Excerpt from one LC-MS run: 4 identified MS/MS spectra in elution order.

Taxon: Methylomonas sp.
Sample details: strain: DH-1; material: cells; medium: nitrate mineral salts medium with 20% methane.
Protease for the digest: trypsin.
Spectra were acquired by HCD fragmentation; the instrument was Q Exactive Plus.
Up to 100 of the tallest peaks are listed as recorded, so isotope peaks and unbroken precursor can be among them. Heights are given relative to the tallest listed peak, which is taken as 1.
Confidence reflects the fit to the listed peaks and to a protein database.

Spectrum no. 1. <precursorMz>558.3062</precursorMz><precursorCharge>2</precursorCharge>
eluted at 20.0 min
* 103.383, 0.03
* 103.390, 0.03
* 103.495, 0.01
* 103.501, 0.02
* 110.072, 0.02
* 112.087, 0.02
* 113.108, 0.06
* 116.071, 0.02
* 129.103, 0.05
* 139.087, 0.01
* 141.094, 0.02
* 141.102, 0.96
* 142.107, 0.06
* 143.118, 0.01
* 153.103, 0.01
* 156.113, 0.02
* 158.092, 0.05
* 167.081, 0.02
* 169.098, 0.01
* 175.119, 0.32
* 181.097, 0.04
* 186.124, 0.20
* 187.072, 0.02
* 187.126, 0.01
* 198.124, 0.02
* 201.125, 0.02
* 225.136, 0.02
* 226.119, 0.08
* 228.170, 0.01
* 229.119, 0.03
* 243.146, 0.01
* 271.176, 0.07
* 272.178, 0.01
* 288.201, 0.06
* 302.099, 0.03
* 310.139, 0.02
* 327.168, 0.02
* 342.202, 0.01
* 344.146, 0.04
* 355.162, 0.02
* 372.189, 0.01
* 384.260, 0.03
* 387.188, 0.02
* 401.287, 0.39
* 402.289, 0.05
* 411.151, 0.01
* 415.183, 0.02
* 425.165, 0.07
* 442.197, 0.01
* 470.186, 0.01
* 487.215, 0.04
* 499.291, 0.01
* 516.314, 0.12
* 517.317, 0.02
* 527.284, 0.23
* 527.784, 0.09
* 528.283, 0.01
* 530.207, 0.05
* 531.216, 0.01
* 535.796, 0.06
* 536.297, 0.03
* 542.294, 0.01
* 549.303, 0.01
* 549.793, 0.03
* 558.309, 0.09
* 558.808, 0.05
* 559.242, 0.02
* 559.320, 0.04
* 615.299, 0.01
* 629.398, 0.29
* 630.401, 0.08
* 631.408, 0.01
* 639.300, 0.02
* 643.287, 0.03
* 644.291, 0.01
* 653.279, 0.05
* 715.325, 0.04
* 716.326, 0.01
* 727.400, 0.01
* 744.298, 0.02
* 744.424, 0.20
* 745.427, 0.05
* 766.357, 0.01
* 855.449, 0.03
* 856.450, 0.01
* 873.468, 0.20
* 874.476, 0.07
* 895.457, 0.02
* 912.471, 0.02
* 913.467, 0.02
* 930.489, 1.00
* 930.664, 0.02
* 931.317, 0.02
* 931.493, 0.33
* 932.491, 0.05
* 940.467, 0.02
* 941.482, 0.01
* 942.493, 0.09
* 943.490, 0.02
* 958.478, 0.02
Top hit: (cam)-KGEDIDILR
Match probability: 0.90
Modifications: carbamidomethylation on the N-terminus | Error: -0.3 ppm | Explained intensity: 63% | Cleavages seen: 8 of 8 | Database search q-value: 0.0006
Matched peaks:
ion	m/z
immonium R-NH3	112.087
y1-NH3	158.092
y1	175.119
b1	186.124
internal-GE	187.072
b1 M+1	187.126
internal-DI-CO	201.125
b2-H2O	225.136
b2-NH3	226.119
internal-DI	229.119
b2	243.146
y2-NH3	271.176
y2-NH3 M+1	272.178
y2	288.201
internal-GED	302.099
internal-IDI	342.202
internal-DID	344.146
b3-NH3	355.162
b3	372.189
y3-NH3	384.260
y3	401.287
y3 M+1	402.289
internal-GEDI	415.183
b4-NH3	470.186
b4	487.215
y4-NH3	499.291
y4	516.314
y4 M+1	517.317
precursor-H2O++	549.303
precursor-NH3++	549.793
precursor++	558.309
precursor++ M+1	558.808
y5	629.398
y5 M+1	630.401
y5 M+2	631.408
b6	715.325
b6 M+1	716.326
y6-NH3	727.400
y6	744.424
y6 M+1	745.427
y7-H2O	855.449
y7-H2O M+1	856.450
y7	873.468
y7 M+1	874.476
y8-H2O	912.471
y8-NH3	913.467
y8	930.489
y8 M+1	931.493
y8 M+2	932.491

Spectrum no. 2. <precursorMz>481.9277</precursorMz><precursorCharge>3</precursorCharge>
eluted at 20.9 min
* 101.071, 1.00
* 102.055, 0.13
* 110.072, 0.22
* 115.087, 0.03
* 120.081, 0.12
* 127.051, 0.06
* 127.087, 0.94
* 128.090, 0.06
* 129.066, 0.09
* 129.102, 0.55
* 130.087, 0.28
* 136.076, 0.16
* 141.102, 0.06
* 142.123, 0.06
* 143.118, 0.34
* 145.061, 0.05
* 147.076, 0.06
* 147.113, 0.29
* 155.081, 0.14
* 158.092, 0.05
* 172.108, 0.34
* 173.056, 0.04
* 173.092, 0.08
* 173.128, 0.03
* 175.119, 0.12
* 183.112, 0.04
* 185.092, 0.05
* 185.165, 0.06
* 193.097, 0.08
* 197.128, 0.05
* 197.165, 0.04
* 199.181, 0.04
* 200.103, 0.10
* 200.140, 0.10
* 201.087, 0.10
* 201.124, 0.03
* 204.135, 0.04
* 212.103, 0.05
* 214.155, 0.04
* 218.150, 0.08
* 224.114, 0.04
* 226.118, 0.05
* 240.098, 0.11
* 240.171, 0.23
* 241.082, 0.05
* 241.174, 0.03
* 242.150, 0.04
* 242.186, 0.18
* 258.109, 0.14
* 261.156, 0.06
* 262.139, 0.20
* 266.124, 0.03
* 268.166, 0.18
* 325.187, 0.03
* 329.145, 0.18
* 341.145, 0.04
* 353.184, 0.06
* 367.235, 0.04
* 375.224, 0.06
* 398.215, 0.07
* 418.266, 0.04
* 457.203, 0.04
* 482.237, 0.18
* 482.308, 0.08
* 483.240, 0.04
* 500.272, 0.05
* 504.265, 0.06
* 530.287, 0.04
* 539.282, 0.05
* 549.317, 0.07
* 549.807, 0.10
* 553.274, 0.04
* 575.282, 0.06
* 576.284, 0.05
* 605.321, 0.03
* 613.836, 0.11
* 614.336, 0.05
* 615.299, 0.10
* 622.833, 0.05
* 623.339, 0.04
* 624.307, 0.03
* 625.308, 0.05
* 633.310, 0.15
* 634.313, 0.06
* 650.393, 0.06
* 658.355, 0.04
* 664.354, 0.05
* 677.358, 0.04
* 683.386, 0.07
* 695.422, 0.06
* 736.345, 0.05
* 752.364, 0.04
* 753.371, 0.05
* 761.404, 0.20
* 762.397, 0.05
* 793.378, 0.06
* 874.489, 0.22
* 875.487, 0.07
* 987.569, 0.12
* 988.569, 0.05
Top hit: (cam)-AAEQILKEEIDK
Match probability: 0.90
Modifications: carbamidomethylation on the N-terminus | Error: -0.3 ppm | Explained intensity: 44% | Cleavages seen: 11 of 11 | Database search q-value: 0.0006
Matched peaks:
ion	m/z
a1	101.071
immonium E	102.055
b1	129.066
y1-H2O	129.102
y1-NH3	130.087
y1	147.113
a2	172.108
b2	200.103
y2	262.139
b3	329.145
y3	375.224
b4	457.203
internal-LKEE	500.272
y4	504.265
y9-H2O++	549.317
y9-NH3++	549.807
y10-H2O++	613.836
y10-H2O++ M+1	614.336
y5-H2O	615.299
y10++	622.833
y10++ M+1	623.339
y5	633.310
y5 M+1	634.313
y11++	658.355
y6	761.404
y7	874.489
y7 M+1	875.487
y8	987.569
y8 M+1	988.569

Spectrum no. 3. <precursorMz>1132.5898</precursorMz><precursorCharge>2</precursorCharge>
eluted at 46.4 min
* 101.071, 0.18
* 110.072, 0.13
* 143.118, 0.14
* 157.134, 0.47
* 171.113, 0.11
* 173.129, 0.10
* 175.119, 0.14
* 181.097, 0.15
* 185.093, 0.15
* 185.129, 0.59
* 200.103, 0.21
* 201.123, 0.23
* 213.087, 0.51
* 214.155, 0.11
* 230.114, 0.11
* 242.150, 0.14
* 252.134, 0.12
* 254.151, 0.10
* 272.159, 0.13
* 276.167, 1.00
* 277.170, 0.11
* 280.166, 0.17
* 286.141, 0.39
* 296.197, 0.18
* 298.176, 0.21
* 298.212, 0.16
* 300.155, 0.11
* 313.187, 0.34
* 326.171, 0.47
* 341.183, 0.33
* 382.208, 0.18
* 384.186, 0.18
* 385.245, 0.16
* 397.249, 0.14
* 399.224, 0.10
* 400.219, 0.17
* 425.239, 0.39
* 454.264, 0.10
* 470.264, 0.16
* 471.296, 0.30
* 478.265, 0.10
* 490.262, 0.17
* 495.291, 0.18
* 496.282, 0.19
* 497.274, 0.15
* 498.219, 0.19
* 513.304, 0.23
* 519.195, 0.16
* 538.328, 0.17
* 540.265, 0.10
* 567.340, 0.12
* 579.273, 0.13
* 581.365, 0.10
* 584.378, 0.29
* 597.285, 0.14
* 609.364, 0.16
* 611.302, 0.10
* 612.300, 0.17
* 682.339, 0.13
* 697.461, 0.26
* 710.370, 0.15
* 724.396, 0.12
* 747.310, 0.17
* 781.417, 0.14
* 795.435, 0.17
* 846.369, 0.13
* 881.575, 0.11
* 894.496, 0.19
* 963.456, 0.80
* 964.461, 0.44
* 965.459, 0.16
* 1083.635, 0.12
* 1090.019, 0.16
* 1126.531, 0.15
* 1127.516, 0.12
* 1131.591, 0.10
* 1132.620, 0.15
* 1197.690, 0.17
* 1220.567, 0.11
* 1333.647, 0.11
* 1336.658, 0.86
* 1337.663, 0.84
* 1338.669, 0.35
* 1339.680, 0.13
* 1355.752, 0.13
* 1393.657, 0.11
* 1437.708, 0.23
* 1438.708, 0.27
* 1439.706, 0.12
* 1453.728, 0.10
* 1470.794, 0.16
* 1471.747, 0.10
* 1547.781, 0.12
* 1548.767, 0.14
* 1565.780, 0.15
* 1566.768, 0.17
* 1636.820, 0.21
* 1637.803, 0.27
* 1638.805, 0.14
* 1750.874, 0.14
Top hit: ISLAQLAQ(deam)TPLYPGMVSTDTR selected as M+1
Match probability: 0.90
Modifications: deamidation on Q8 | Explained intensity: 40% | Cleavages seen: 10 of 20
Matched peaks:
ion	m/z
immonium Q	101.071
a2	173.129
y1	175.119
b2	201.123
internal-SLA-H2O	254.151
internal-SLA	272.159
y2	276.167
y2 M+1	277.170
b3-H2O	296.197
internal-LAQ	313.187
b4	385.245
internal-SLAQ	400.219
b5-H2O	495.291
b5-NH3	496.282
b5	513.304
y5	579.273
b6-NH3	609.364
y11-H2O++	611.302
y9	963.456
y9 M+1	964.461
y9 M+2	965.459
y10	1126.531
y12	1336.658
y12 M+1	1337.663
y12 M+2	1338.669
y12 M+3	1339.680
y13	1437.708
y13 M+1	1438.708
y13 M+2	1439.706
y16	1750.874

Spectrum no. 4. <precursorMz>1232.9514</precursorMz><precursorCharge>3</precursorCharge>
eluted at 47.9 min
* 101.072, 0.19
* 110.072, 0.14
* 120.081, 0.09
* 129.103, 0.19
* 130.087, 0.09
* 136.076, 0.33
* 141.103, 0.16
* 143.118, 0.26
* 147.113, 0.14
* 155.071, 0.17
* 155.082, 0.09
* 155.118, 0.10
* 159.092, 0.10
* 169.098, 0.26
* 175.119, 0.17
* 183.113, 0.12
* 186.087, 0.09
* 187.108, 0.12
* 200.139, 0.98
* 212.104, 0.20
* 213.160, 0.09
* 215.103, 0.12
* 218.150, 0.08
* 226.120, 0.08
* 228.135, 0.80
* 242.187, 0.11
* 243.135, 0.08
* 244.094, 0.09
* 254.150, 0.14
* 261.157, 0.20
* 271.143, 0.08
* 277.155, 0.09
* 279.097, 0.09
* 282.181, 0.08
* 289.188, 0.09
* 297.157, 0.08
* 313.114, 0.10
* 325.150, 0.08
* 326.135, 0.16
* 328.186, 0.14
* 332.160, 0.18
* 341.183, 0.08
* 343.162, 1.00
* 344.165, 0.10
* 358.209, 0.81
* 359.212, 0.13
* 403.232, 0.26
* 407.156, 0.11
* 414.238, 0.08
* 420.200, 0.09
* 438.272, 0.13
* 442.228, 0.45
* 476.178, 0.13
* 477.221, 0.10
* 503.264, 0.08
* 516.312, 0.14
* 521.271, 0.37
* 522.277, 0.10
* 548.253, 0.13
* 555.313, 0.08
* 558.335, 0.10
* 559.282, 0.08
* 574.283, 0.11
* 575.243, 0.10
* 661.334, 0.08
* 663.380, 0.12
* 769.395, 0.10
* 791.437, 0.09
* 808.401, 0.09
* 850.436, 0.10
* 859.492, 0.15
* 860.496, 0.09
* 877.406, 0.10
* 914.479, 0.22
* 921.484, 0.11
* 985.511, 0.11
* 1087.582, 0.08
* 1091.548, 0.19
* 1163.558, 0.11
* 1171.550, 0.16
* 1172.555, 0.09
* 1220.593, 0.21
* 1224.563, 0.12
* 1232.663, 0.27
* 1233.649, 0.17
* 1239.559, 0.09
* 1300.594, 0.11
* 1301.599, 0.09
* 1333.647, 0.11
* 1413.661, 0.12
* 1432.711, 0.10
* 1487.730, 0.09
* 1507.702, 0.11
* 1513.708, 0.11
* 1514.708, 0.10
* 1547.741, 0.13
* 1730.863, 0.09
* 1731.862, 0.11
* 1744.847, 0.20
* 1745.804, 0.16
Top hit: YDQSVLFIAGPGHGAPGVLAPAYLEGTYSEIYPNK selected as M+2
Match probability: 0.90
Modifications: none | Explained intensity: 33% | Cleavages seen: 11 of 34 | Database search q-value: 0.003
Matched peaks:
ion	m/z
immonium Q	101.072
immonium H	110.072
immonium F	120.081
y1-H2O	129.103
y1-NH3	130.087
immonium Y	136.076
y1	147.113
internal-GPG	212.104
internal-AGP	226.120
internal-PGV	254.150
y2	261.157
b2	279.097
internal-LAP	282.181
internal-PAY	332.160
y3-NH3	341.183
y3	358.209
y3 M+1	359.212
b3	407.156
internal-PGHGA	420.200
internal-PGVLA	438.272
b4-H2O	476.178
y4-H2O	503.264
y4	521.271
y4 M+1	522.277
internal-PAYLE	574.283
b5-H2O	575.243
y7	850.436
y20++	1091.548
y10	1171.550
y10 M+1	1172.555
y11	1300.594
y11 M+1	1301.599
y15	1744.847